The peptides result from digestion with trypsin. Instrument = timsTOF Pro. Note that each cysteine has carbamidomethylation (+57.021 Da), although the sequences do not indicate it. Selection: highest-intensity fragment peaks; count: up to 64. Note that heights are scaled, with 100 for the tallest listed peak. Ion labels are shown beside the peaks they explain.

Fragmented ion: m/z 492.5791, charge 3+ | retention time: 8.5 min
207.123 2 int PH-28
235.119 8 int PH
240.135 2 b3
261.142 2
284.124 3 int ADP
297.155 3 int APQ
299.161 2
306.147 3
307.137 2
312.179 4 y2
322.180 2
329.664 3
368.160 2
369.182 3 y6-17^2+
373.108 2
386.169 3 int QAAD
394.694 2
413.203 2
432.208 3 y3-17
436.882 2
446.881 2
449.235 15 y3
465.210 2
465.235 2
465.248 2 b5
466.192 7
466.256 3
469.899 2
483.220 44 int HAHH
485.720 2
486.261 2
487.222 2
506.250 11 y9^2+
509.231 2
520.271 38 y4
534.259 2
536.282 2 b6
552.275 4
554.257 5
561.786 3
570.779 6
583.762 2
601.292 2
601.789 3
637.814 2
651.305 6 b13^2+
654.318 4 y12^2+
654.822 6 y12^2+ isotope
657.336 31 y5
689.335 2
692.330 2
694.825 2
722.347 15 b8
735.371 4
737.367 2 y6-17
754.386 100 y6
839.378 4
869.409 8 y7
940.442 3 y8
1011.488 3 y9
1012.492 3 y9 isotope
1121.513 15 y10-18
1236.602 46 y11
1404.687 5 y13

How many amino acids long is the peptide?
14 amino acid residues.

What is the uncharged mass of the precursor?
It is 1474.715 Da, since (m/z − 1.00728) × 3 gives that value.

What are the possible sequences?
APAPQAADPHAHHR, 0.99

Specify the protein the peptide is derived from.
Copper resistance protein B (CCNA_01016, A0A0H3C699), residues 20 to 33.

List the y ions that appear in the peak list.
y2, y3, y4, y5, y6, y7, y8, y9, y11, y12 and y13.

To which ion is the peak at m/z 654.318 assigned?
The ion observed at m/z 654.318 is y12^2+. It represents the last 12 residues (APQAADPHAHHR), charge 2+.

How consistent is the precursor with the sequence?
The theoretical value, m/z 492.5799, yields a relative error of -1.6 ppm.